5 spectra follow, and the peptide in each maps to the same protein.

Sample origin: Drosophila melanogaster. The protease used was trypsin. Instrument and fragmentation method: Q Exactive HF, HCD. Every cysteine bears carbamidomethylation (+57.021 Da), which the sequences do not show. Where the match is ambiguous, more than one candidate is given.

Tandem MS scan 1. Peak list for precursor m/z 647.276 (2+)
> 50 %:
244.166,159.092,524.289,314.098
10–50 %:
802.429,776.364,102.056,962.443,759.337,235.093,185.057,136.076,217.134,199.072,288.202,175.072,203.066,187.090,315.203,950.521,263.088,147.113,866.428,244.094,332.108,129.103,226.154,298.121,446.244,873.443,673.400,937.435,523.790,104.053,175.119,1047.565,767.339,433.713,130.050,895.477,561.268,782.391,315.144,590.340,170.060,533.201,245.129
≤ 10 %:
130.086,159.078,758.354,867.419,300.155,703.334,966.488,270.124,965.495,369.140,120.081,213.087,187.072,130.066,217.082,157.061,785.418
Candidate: DSEWQSDMAPK
Confidence in the match: 99%
Peak assignments:
244.166,y_2+
159.092,imm(W)
314.098,b_3-H2O+
776.364,y_7+
102.056,imm(E)
962.443,y_8+
759.337,y_7-NH3+
185.057,b_2-H2O+
199.072,SE-H2O internal
175.072,a_2+
203.066,b_2+
315.203,y_3+
147.113,y_1+
332.108,b_3+
129.103,y_1-H2O+
226.154,y_2-H2O+
446.244,y_4+
104.053,imm(M)
561.268,y_5+
315.144,WQ internal
130.086,y_1-NH3+
758.354,y_7-H2O+
217.082,SE internal

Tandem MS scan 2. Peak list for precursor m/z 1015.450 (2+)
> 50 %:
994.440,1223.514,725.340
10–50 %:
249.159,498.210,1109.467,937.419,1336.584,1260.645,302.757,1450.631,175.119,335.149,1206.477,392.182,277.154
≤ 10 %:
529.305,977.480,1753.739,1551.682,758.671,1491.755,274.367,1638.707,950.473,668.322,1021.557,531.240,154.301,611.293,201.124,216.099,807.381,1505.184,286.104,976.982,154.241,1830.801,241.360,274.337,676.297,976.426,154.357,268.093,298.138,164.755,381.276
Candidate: YLDSTNLNDGPDGGIYCR
Confidence in the match: 99%
Peak assignments:
994.440,y_9+
1223.514,y_11+
725.340,y_6+
249.159,a_2+
498.210,y_3+
1109.467,y_10+
937.419,y_8+
1336.584,y_12+
1450.631,y_13+
175.119,y_1+
335.149,y_2+
1206.477,y_11-NH3+
392.182,b_3+
277.154,b_2+
1753.739,y_16+
1551.682,y_14+
1638.707,y_15+
668.322,y_5+
611.293,y_4+
216.099,TN internal
807.381,b_7+
676.297,b_6-H2O+
976.426,y_9-H2O+

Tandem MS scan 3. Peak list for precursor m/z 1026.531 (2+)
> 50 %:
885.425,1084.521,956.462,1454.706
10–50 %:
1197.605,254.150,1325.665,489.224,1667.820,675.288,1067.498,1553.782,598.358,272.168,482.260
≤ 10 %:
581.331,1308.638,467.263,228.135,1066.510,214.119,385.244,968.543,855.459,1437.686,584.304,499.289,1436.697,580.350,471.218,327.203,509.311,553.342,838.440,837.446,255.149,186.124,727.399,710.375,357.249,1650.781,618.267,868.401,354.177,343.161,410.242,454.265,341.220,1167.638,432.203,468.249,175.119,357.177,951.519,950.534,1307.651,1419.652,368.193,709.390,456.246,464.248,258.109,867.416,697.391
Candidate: ASIINVEQIQAPIGEGCPR
Confidence in the match: 99%
Peak assignments:
885.425,y_8+
1084.521,y_10+
956.462,y_9+
1454.706,y_13+
1197.605,y_11+
254.150,b_3-H2O+
1325.665,y_12+
489.224,y_4+
1667.820,y_15+
675.288,y_6+
1067.498,y_10-NH3+
1553.782,y_14+
598.358,b_6+
482.260,b_5-NH3+
581.331,b_6-NH3+
1308.638,y_12-NH3+
228.135,IN internal
1066.510,y_10-H2O+
214.119,NV internal
385.244,b_4+
968.543,b_9+
855.459,b_8+
1437.686,y_13-NH3+
499.289,b_5+
1436.697,y_13-H2O+
580.350,b_6-H2O+
471.218,NVEQ internal
327.203,INV internal
837.446,b_8-H2O+
255.149,y_2-NH3+
186.124,NV-CO internal
727.399,b_7+
710.375,b_7-NH3+
357.249,a_4+
1650.781,y_15-NH3+
618.267,y_5+
868.401,y_8-NH3+
343.161,NVE internal
410.242,IQAP internal
341.220,IIN internal
1167.638,b_11+
432.203,y_3+
175.119,y_1+
357.177,VEQ internal
951.519,b_9-NH3+
950.534,b_9-H2O+
1307.651,y_12-H2O+
709.390,b_7-H2O+
456.246,INVE internal
258.109,EQ internal
867.416,y_8-H2O+

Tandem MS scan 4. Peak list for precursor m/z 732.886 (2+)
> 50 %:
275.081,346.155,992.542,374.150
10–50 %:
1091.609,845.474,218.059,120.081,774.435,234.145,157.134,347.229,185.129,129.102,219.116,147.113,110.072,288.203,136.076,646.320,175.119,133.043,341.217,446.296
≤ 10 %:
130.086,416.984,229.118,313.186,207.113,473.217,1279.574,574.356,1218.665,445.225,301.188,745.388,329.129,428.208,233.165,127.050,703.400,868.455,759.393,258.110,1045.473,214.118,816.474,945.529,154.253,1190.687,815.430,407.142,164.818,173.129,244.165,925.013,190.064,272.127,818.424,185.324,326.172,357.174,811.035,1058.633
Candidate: CGGVVFAAEQVLSK
Confidence in the match: 90%
Peak assignments:
275.081,b_3+
346.155,a_4+
992.542,y_9+
374.150,b_4+
1091.609,y_10+
845.474,y_8+
218.059,b_2+
120.081,imm(F)
774.435,y_7+
234.145,y_2+
347.229,y_3+
129.102,y_1-H2O+
147.113,y_1+
133.043,a_1+
341.217,QVL internal
446.296,y_4+
130.086,y_1-NH3+
313.186,GGVV internal
473.217,b_5+
574.356,y_5+
445.225,a_5+
703.400,y_6+
258.110,EQ internal
214.118,GGV internal
1190.687,y_11+
190.064,a_2+

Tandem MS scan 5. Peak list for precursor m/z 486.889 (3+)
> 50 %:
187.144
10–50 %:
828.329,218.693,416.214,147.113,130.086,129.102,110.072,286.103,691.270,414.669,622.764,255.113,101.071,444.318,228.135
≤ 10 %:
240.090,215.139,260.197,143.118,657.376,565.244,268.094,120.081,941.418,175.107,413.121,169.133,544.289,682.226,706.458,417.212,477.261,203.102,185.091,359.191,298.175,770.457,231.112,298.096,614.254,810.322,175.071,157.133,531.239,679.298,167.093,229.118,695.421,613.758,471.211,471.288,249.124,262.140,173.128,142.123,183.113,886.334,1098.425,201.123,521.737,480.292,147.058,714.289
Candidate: TLDSTLHCDGPDK
Confidence in the match: 99%
Peak assignments:
187.144,a_2+
828.329,y_7+
416.214,y_4+
147.113,y_1+
130.086,y_1-NH3+
129.102,y_1-H2O+
110.072,imm(H)
691.270,y_6+
414.669,y_7++
622.764,y_11++
215.139,b_2+
565.244,y_10++
941.418,y_8+
413.121,HCD internal
359.191,y_3+
298.096,HC internal
614.254,y_11-NH3++
810.322,y_7-H2O+
531.239,y_5+
679.298,y_12++
229.118,LD internal
613.758,y_11-H2O++
471.211,y_8++
262.140,y_2+
201.123,LD-CO internal
521.737,y_9++

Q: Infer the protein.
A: Muscle LIM protein 60A (Mlp60A, B7YZP9).

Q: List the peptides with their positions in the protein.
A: TLDSTLHCDGPDK (141-153), DSEWQSDMAPK (186-196), ASIINVEQIQAPIGEGCPR (197-215), CGGVVFAAEQVLSK (216-229), YLDSTNLNDGPDGGIYCR (445-462).

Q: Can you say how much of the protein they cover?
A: 75 of the 486 residues, or 15%.